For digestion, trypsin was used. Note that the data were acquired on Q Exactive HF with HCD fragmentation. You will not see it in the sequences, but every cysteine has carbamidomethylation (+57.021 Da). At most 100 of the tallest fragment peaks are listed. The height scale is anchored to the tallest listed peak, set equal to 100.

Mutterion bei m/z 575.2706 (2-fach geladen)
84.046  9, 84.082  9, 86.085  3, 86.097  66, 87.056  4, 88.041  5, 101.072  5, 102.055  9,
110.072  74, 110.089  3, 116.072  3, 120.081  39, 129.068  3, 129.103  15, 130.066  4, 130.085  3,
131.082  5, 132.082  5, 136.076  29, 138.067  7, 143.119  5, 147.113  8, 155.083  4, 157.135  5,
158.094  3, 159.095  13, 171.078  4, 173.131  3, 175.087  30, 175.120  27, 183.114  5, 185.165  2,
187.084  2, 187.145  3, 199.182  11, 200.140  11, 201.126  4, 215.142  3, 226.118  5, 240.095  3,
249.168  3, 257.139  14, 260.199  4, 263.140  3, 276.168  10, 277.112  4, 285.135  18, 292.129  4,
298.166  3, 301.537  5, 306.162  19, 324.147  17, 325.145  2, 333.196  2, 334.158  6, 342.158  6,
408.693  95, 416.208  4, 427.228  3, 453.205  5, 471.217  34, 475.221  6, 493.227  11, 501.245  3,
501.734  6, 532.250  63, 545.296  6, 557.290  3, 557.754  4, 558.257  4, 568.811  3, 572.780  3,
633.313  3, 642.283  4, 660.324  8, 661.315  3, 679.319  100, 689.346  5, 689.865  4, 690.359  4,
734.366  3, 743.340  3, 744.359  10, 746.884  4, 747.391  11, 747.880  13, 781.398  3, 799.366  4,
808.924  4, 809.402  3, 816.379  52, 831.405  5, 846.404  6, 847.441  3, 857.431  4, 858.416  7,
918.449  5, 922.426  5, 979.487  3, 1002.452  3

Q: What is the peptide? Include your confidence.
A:
1. FWHFGGNER (99%)

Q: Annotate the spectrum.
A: 84.046 = Imm-E-H2O, 87.056 = Imm-N, 102.055 = Imm-E, 110.072 = Imm-H, 120.081 = Imm-F, 158.094 = y1-NH3, 159.095 = Imm-W, 175.120 = y1, 257.139 = internal HF-CO, 285.135 = internal HF, 306.162 = a2, 324.147 = internal WH, 334.158 = b2, 342.158 = internal HFG, 408.693 = y7 2+, 453.205 = b3-H2O, 471.217 = b3, 501.734 = y8 2+, 532.250 = y5, 661.315 = y6-H2O, 679.319 = y6, 816.379 = y7, 1002.452 = y8